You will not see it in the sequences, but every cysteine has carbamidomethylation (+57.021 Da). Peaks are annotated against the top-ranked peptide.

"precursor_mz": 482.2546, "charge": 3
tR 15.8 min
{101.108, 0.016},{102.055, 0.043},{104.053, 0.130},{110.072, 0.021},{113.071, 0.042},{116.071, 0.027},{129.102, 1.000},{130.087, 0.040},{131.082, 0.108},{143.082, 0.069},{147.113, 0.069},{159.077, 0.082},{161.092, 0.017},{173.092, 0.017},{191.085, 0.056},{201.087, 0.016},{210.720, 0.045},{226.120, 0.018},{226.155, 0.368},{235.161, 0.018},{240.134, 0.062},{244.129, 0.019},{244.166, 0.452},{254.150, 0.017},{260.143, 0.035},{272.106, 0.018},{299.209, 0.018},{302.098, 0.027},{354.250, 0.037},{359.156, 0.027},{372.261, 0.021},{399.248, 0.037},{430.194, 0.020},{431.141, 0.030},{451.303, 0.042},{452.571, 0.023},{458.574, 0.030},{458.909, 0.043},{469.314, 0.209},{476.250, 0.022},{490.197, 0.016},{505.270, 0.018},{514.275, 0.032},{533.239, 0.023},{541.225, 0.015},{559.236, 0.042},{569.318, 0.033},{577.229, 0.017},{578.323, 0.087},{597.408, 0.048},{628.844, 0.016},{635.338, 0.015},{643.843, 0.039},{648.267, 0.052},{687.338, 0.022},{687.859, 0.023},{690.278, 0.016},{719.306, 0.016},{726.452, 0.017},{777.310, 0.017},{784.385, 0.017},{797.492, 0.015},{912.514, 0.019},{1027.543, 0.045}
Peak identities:
147.113,y1
244.166,y2
372.261,y3
469.314,y4
235.161,y4^2
597.408,y5
299.209,y5^2
726.452,y6
797.492,y7
399.248,y7^2
912.514,y8
1027.543,y9
514.275,y9^2
578.323,y10^2
643.843,y11^2
458.574,y12^3
159.077,b2
533.239,b5
648.267,b6
719.306,b7
129.102,y1-H2O
130.087,y1-NH3
226.155,y2-H2O
354.250,y3-H2O
451.303,y4-H2O
505.270,y9-H2O^2
569.318,y10-H2O^2
272.106,b3-H2O
131.082,a2
476.250,precursor-H2O^3
173.092,internal-AE-CO
201.087,internal-AE
244.129,internal-KD
260.143,internal-MK
302.098,internal-DDA
359.156,internal-KDD
430.194,internal-KDDA
431.141,internal-DDAE
490.197,internal-MKDD
101.108,immonium K
102.055,immonium E
104.053,immonium M
458.909,y12^3 M+1
Putative peptide: ASMKDDAEKPKPK (confident, 99%)
Modified residues: none
Formula: C61H105N17O21S
Precursor error: +1.9 ppm
Explained intensity: 85%
Backbone bonds with an ion: 12 of 12
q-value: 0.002
Neutral mass: 1443.742 Da

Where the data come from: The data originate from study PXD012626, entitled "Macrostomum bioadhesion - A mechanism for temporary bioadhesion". The sample analysed here came from Macrostomum lignano. The sample: strain: DV1; material: tail tissue; extract: deglycosylated. The proteins underwent trypsin digestion. Tandem mass spectra were obtained on Q Exactive by means of HCD fragmentation.